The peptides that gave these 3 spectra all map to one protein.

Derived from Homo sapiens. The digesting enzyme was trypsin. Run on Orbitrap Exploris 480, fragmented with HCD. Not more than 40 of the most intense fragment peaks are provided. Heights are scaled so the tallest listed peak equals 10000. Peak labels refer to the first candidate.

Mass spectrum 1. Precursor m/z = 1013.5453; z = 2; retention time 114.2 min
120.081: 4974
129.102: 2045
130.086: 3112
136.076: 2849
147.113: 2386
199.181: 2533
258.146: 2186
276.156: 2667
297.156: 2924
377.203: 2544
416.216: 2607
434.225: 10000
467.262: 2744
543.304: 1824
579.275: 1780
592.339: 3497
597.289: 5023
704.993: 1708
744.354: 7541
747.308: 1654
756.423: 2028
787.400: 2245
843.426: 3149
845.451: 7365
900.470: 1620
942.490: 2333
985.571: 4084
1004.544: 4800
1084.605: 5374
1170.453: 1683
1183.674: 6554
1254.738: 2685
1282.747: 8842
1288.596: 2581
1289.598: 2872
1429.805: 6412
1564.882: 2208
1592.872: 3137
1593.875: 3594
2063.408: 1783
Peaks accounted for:
434.225 → y_4
1282.747 → b_12
744.354 → y_6
1183.674 → b_11
1429.805 → b_13
1084.605 → b_10
597.289 → y_5
120.081 → imm. F
1004.544 → parent-H2O²⁺
1593.875 → b_14+i
592.339 → b_11²⁺
843.426 → y_7
1592.872 → b_14
130.086 → y_1-NH3
136.076 → imm. Y
1254.738 → a_12
276.156 → y_2
416.216 → y_4-H2O
377.203 → y_3
199.181 → a_2
147.113 → y_1
942.490 → y_8
787.400 → b_7
1564.882 → a_14
258.146 → y_2-H2O
129.102 → y_1-H2O
579.275 → y_5-H2O
900.470 → b_8
Best hit: IISSDRDLLAVVFYGTEK
Conf.: very strong, 99%

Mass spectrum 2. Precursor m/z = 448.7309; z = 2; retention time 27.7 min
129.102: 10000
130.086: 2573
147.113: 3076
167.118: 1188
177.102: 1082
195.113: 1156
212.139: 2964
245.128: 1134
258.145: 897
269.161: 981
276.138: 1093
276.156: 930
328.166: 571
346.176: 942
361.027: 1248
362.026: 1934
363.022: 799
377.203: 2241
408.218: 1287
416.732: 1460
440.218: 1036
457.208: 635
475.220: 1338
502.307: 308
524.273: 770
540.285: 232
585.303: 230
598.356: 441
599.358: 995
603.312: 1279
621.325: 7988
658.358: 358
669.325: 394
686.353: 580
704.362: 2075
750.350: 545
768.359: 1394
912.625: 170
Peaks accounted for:
129.102 → y_1-H2O
621.325 → y_5
147.113 → y_1
212.139 → b_2-CH4SO
130.086 → y_1-NH3
377.203 → y_3
704.362 → y_6-CH4SO
416.732 → parent-CH4SO²⁺
768.359 → y_6
475.220 → internal PFTE
603.312 → y_5-H2O
245.128 → internal PF
276.138 → b_2
440.218 → parent-NH3²⁺
346.176 → internal PFT
276.156 → y_2
258.145 → y_2-H2O
524.273 → y_4
686.353 → b_6-CH4SO
328.166 → internal PFT-H2O
750.350 → b_6
Best hit: KM(+15.99)PFTEK
Conf.: very strong, 99%

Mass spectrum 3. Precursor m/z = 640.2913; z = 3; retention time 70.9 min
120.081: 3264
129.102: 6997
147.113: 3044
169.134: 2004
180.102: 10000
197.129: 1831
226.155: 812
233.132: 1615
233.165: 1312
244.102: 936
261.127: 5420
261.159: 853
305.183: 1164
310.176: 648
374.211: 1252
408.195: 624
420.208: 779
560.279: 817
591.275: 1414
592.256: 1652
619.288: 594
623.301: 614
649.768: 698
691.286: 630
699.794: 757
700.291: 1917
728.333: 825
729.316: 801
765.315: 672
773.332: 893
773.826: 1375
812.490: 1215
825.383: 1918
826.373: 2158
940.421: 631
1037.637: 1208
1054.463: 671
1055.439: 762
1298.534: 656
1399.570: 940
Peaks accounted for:
129.102 → y_1-H2O
261.127 → b_2
120.081 → imm. F
147.113 → y_1
825.383 → y_8
197.129 → b_2-CH4SO
592.256 → y_11²⁺
233.132 → a_2
591.275 → y_6
374.211 → b_3
305.183 → y_3
773.332 → y_14²⁺
728.333 → y_7
420.208 → y_4
699.794 → y_13²⁺
1054.463 → y_10
691.286 → y_13-NH3²⁺
408.195 → internal M(+15.99)LF
Best hit: IM(+15.99)LFTNEDNPHGNDSAK
Conf.: very strong, 99%

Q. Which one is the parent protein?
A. X-ray repair cross-complementing protein 6 (XRCC6, P12956).

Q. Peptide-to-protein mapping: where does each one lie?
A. IISSDRDLLAVVFYGTEK (75-92), IMLFTNEDNPHGNDSAK (166-182), KMPFTEK (445-451).

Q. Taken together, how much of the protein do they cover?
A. 7% of the protein: 42 of 609 residues.